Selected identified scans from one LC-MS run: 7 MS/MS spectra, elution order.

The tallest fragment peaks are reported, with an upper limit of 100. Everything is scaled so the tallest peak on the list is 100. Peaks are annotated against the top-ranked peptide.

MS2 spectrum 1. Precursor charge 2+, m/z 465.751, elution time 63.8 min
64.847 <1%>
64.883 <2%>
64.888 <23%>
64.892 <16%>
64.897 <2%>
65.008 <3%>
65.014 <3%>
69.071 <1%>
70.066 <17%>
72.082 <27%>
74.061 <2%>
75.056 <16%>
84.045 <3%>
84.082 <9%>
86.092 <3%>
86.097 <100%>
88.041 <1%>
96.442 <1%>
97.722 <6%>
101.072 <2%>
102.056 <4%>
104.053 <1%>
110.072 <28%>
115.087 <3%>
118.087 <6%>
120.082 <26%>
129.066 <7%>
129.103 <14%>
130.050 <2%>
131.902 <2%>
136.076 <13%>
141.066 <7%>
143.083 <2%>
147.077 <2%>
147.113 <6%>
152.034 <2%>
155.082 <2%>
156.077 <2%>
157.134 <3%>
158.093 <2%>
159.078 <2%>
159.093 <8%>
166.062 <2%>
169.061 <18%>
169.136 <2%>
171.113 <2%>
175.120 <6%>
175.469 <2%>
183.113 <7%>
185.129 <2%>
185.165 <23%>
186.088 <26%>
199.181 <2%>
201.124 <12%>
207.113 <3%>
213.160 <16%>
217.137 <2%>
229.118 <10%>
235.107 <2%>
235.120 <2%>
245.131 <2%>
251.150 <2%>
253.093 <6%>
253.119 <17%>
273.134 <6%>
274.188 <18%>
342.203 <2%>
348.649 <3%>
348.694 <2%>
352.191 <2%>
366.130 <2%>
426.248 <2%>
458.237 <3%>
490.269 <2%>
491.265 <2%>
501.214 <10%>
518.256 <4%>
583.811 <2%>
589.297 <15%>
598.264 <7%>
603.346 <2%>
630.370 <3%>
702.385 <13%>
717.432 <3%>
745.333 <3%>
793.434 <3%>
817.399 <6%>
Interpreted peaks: y_1 +R at 175.120 | y_2 +V at 274.188 | y_4 +ED at 518.256 | y_5 +A at 589.297 | y_6 +I at 702.385 | y_7 +D at 817.399 | b_2 +LD at 229.118 | b_3 +I at 342.203 | y_1-NH3 at 158.093 | a_2 at 201.124 | V immonium at 72.082 | E-H2O immonium at 84.045 | L/I immonium at 86.097 | D immonium at 88.041 | E immonium at 102.056
Proposed sequence: LDIAEDVR (confidence 0.98)

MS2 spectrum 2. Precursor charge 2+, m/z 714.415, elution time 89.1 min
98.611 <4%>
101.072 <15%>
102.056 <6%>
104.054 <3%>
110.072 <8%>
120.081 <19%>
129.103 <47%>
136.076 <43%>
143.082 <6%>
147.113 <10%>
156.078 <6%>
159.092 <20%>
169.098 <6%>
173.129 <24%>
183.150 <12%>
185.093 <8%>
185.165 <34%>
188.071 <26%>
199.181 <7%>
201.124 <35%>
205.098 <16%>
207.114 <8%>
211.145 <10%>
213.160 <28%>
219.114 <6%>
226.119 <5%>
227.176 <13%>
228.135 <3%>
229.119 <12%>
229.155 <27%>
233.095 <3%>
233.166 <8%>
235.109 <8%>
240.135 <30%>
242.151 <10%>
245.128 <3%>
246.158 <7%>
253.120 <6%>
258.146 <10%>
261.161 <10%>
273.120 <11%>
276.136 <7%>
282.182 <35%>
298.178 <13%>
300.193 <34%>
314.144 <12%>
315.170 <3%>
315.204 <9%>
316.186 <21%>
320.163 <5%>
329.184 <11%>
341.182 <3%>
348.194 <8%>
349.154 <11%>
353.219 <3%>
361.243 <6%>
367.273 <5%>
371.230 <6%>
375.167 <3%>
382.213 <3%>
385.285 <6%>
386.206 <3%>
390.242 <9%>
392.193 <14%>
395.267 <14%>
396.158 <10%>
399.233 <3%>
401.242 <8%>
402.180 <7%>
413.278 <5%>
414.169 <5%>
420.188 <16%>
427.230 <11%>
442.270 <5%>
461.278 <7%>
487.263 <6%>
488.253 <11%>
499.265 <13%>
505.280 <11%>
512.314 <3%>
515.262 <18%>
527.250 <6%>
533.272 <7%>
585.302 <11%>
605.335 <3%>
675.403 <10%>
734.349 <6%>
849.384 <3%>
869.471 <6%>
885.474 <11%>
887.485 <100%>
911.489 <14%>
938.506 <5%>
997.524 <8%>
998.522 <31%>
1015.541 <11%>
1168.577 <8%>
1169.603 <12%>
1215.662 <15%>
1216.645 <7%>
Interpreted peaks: y_1 +K at 147.113 | y_3 +TI at 361.243 | y_7 at 675.403 | y_9 +PD at 887.485 | y_10 +Q at 1015.541 | y_12 +SI at 1215.662 | b_2 +VL at 213.160 | b_3 +S at 300.193 | b_4 +I at 413.278 | b_9 at 911.489 | y_1-H2O at 129.103 | y_9-H2O at 869.471 | y_10-H2O at 997.524 | y_10-NH3 at 998.522 | y_10-H2O²⁺ at 499.265 | b_3-H2O at 282.182 | b_4-H2O at 395.267 | a_2 at 185.165 | a_4 at 385.285 | int TGV-H2O at 240.135 | int TGV at 258.146 | int SIQ at 329.184 | int GVTI at 371.230 | int LSIQ at 442.270 | int PDGTGV at 527.250 | Q immonium at 101.072
Proposed sequence: VLSIQPDGTGVTIK (confidence 0.99)

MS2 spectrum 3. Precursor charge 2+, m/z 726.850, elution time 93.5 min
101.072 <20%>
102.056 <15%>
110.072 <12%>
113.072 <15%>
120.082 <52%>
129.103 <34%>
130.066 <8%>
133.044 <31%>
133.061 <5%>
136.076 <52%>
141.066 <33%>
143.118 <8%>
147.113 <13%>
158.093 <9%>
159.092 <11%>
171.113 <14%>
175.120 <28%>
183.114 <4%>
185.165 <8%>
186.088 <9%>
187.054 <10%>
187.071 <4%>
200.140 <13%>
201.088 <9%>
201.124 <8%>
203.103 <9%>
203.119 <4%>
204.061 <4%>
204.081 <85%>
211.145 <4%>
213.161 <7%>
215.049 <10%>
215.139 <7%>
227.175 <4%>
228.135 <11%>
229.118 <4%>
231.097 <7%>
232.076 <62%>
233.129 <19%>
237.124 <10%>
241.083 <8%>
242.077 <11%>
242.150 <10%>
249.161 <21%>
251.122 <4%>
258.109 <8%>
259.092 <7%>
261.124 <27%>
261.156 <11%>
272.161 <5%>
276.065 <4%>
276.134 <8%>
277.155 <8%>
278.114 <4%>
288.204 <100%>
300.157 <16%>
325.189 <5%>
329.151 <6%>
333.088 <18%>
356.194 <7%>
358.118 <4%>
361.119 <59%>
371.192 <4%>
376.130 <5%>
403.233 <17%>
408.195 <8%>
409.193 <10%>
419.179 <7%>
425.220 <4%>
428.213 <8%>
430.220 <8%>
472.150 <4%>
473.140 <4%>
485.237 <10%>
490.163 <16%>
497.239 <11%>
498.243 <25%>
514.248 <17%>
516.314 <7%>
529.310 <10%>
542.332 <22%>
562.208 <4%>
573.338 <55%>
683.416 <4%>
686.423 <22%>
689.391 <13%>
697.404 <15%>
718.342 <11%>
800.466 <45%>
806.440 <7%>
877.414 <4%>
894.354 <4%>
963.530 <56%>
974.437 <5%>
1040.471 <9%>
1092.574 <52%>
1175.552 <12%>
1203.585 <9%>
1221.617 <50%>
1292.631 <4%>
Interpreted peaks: y_1 +R at 175.120 | y_2 +I at 288.204 | y_3 +D at 403.233 | y_4 +L at 516.314 | y_5 +G at 573.338 | y_6 +L at 686.423 | y_7 +N at 800.466 | y_8 +Y at 963.530 | y_9 +E at 1092.574 | y_10 +E at 1221.617 | b_2 +C[Carbamidomethyl]A at 232.076 | b_3 +E at 361.119 | b_4 +E at 490.163 | y_1-NH3 at 158.093 | b_4-H2O at 472.150 | a_1 at 133.044 | a_2 at 204.081 | int LG-CO at 143.118 | int LG at 171.113 | int NL-CO at 200.140 | int AE at 201.088 | int LD-CO at 201.124 | int NL at 228.135 | int LD at 229.118 | int EE-CO at 231.097 | int EE-H2O at 241.083 | int EE at 259.092 | int YN at 278.114 | E immonium at 102.056 | Y immonium at 136.076
Proposed sequence: C[Carbamidomethyl]AEEYNLGLDIR (confidence 0.99)

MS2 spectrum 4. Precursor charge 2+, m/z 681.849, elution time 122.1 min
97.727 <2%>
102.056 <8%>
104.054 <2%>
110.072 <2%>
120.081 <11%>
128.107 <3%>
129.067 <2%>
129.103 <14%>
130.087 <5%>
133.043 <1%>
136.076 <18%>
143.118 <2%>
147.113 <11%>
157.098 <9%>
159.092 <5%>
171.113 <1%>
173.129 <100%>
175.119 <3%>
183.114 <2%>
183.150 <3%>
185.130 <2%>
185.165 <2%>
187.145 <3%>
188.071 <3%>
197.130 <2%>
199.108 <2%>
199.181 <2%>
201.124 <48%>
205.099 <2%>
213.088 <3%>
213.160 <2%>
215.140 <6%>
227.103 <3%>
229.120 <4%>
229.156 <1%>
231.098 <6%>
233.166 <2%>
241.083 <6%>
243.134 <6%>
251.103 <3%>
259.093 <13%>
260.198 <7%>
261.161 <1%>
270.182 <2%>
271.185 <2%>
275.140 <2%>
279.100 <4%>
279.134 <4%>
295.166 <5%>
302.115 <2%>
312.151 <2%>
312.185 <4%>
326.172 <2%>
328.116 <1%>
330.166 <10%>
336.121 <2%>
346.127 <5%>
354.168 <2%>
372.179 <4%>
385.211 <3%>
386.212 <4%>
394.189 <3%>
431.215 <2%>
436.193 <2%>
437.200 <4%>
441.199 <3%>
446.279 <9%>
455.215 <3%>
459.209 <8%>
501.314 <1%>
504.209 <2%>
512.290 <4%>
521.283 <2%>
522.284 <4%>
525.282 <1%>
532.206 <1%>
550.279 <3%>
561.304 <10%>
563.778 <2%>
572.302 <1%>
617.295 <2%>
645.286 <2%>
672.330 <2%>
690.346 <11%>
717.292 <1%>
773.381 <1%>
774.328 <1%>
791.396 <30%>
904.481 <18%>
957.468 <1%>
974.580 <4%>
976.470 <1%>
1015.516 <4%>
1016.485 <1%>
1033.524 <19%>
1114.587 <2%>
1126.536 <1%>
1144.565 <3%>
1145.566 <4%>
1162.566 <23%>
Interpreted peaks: y_1 +K at 147.113 | y_2 +L at 260.198 | y_3 +W at 446.279 | y_4 +D at 561.304 | y_5 +E at 690.346 | y_6 +T at 791.396 | y_7 +L at 904.481 | y_8 +E at 1033.524 | y_9 +E at 1162.566 | b_2 +SL at 201.124 | b_3 +E at 330.166 | b_4 +E at 459.209 | y_1-H2O at 129.103 | y_1-NH3 at 130.087 | y_6-H2O at 773.381 | y_8-H2O at 1015.516 | y_9-H2O at 1144.565 | b_2-H2O at 183.114 | b_4-H2O at 441.199 | a_2 at 173.129 | a_4 at 431.215 | int LT-CO at 187.145 | int LT-H2O at 197.130 | int TE-H2O at 213.088 | int LT at 215.140 | int TE at 231.098 | int EE-H2O at 241.083 | int LE at 243.134 | int EE at 259.093 | int DW at 302.115 | int TED-H2O at 328.116 | int TED at 346.127 | int LEE-H2O at 354.168 | int LEE at 372.179 | int TEDW at 532.206 | E immonium at 102.056 | W immonium at 159.092 | y_9-H2O 13C at 1145.566
Proposed sequence: SLEELTEDWLK (confidence 0.99)

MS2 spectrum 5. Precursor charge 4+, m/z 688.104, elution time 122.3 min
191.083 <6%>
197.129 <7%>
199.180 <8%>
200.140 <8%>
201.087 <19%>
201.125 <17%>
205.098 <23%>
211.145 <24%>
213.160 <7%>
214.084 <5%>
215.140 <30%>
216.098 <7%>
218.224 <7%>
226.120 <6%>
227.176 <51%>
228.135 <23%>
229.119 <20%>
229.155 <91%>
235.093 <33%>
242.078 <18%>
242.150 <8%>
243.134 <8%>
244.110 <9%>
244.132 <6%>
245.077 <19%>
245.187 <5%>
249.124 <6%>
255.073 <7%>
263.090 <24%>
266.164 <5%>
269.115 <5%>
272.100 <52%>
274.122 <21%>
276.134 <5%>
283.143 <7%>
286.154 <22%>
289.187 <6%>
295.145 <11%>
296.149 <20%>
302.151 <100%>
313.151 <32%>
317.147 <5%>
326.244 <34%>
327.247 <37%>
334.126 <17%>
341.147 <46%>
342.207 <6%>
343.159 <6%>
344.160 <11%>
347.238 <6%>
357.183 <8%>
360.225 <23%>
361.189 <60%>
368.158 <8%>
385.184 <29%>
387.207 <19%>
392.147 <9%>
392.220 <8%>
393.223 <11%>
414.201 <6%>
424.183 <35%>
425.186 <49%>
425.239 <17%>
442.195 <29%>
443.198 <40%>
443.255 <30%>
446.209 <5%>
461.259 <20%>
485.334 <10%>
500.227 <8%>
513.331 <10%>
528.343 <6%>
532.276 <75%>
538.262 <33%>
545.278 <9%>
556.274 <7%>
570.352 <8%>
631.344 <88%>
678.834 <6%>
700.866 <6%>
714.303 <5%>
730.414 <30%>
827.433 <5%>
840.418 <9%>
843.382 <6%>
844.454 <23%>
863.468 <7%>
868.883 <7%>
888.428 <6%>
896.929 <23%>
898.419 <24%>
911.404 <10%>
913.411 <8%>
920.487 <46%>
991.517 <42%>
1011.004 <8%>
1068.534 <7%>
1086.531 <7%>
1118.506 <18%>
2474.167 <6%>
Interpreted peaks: y_3 +AAK at 289.187 | y_4 +A at 360.225 | y_6 +GD at 532.276 | y_7 +V at 631.344 | y_8 +V at 730.414 | y_9 +N at 844.454 | b_2 +EA at 201.087 | b_10 at 1086.531 | b_16²⁺ at 896.929 | y_2-H2O at 200.140 | y_2-NH3 at 201.125 | y_9-NH3 at 827.433 | b_8-H2O at 840.418 | b_10-H2O at 1068.534 | b_13-H2O²⁺ at 700.866
Proposed sequence: EALSDKVDDIKGFMENLNVVGDAAAK (confidence 0.90)

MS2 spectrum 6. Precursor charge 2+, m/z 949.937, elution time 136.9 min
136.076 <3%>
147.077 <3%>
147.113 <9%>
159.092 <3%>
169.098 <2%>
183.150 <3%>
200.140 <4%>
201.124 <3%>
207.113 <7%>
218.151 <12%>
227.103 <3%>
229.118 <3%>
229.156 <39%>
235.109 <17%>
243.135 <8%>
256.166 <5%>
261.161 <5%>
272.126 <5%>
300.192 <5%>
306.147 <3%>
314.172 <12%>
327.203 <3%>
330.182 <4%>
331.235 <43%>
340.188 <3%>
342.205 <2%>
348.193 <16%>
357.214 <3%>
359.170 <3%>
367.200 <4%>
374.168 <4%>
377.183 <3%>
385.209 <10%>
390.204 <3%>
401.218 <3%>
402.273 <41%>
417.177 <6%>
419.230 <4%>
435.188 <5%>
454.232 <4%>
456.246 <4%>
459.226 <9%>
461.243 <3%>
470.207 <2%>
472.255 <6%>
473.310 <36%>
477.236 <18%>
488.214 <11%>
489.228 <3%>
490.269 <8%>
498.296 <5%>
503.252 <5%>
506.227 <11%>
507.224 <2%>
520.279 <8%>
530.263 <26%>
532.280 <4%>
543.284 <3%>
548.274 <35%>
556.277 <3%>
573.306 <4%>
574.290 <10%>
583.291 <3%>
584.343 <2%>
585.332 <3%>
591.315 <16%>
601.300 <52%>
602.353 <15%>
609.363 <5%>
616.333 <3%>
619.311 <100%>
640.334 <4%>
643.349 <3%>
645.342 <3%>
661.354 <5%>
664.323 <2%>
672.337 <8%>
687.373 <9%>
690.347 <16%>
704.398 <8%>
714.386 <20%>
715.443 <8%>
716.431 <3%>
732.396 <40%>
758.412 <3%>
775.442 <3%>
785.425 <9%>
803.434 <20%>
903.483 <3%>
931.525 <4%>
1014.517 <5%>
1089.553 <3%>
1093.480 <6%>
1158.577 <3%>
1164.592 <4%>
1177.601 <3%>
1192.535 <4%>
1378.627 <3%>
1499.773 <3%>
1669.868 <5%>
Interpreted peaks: y_5 at 664.323 | y_9 at 1093.480 | y_10 +V at 1192.535 | y_11 +W at 1378.627 | b_3 +FPE at 374.168 | W immonium at 159.092
Proposed sequence: FPEFWVNAEDFNPMR (confidence 0.90)

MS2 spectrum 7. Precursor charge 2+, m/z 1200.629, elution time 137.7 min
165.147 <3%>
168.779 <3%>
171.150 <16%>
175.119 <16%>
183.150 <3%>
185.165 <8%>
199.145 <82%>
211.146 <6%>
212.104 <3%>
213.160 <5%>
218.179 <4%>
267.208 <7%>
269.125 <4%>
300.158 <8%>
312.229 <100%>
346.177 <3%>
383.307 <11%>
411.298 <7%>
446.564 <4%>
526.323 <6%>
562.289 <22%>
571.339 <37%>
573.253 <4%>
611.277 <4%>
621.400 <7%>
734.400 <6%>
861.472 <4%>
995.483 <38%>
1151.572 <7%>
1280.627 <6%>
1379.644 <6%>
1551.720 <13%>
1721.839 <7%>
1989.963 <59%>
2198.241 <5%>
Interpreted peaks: y_1 +R at 175.119 | y_4 +PWL at 571.339 | y_5 +Y at 734.400 | y_9 at 1151.572 | y_10 +E at 1280.627 | y_13 +GDV at 1551.720 | y_15 +GL at 1721.839 | y_18 +PGN at 1989.963 | y_18²⁺ at 995.483 | b_2 +VV at 199.145 | b_3 +I at 312.229 | b_4 +V at 411.298 | a_2 at 171.150 | a_4 at 383.307 | int VI-CO at 185.165 | int VI at 213.160 | int PGN at 269.125
Proposed sequence: VVIVPGNGLGDVEGSSWYPWLR (confidence 0.90)

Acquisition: Sample origin: Nematostella vectensis. The sample: material: whole polyps (3 females pooled); strain: North Carolina population; treatment: control (20 °C, normal conditions). Digestion of the proteins employed trypsin. MS instrument: Q Exactive | fragmentation: HCD.